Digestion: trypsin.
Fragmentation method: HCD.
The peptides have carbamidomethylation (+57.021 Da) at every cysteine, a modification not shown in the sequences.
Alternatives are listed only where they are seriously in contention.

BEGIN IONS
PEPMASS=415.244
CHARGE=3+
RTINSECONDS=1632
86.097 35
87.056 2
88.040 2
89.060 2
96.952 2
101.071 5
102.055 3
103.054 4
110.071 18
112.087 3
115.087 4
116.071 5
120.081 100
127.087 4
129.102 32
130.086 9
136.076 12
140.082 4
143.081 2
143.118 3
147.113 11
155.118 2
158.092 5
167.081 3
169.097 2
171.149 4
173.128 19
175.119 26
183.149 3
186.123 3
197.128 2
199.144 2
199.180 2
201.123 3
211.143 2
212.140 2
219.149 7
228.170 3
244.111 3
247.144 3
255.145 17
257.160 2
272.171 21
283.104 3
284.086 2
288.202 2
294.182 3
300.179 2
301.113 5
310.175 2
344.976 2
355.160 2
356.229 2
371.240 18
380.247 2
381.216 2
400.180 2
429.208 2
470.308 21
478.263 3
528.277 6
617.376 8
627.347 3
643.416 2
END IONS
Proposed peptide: VKQGDVFVVPR
How sure: very strong, 99%
Modifications: none | Elemental formula: C57H94N16O15 | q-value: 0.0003 | Neutral mass: 1242.710 Da | Order not fixed by the main ion series: V1-K2, G4-D5
Annotated peaks: 88.040 -> imm. D, 101.071 -> imm. Q, 112.087 -> imm. R-NH3, 120.081 -> imm. F, 158.092 -> y1-NH3+, 171.149 -> internal VV-CO, 175.119 -> y1+, 186.123 -> y3++, 197.128 -> internal VP, 199.144 -> internal VV, 211.143 -> b2-NH3+, 219.149 -> internal VF-CO, 228.170 -> b2+, 247.144 -> internal VF, 255.145 -> y2-NH3+, 257.160 -> internal KQ, 272.171 -> y2+, 301.113 -> internal QGD, 356.229 -> b3+, 371.240 -> y3+, 400.180 -> internal QGDV, 429.208 -> internal KQGD, 470.308 -> y4+, 478.263 -> b9-NH3++, 528.277 -> b5+, 617.376 -> y5+, 627.347 -> b6+